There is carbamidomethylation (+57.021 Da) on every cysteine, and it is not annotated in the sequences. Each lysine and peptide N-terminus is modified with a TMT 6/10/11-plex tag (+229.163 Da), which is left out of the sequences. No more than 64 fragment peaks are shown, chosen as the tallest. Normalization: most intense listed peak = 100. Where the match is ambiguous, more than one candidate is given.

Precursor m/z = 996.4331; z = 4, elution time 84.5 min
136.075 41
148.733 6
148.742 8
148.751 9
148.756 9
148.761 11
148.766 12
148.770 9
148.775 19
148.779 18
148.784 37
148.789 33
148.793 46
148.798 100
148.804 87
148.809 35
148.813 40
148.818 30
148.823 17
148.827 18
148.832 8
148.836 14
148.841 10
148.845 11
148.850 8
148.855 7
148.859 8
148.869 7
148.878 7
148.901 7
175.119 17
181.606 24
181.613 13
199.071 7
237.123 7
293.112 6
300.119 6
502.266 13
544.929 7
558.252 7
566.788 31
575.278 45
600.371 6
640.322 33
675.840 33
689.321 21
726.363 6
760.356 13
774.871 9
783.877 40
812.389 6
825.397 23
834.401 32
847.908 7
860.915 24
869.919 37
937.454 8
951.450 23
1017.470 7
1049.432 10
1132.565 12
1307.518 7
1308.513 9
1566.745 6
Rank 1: RVDTCAAEFATDTAYMYSTYEEECEANPSTDR, probability 99%
Modifications: only the fixed ones | Calculated mass: 3981.6818 Da | Share of listed intensity explained: 41% | Bonds covered: 16 of 31 | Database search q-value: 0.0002 | Protein's organism: Escherichia coli | Stretches of unproven order: R1-D3, T4-A7, M16-E21, C24-E25, P28-D31
Fragment annotation:
575.278: y5
136.075: imm Y
783.877: b12^2
869.919: b14^2
675.840: b10^2
640.322: b9^2
834.401: b13^2
566.788: b8^2
860.915: b14-H2O^2
951.450: b15^2
825.397: b13-H2O^2
689.321: y6
175.119: y1
760.356: y7
502.266: b7^2
1132.565: b8
1049.432: y9
774.871: b12-H2O^2
1308.513: y22-NH3^2
558.252: y5-NH3
1307.518: y11
600.371: b3
726.363: b11^2
1566.745: b12
293.112: int(YE)

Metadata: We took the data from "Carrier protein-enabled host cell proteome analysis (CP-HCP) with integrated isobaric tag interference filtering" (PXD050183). Source species: Escherichia coli. Sample conditions: strain: DH5-alpha; material: cell lysate digest; medium: LB broth. The digesting enzyme was trypsin. Data were collected with HCD fragmentation on Orbitrap Fusion.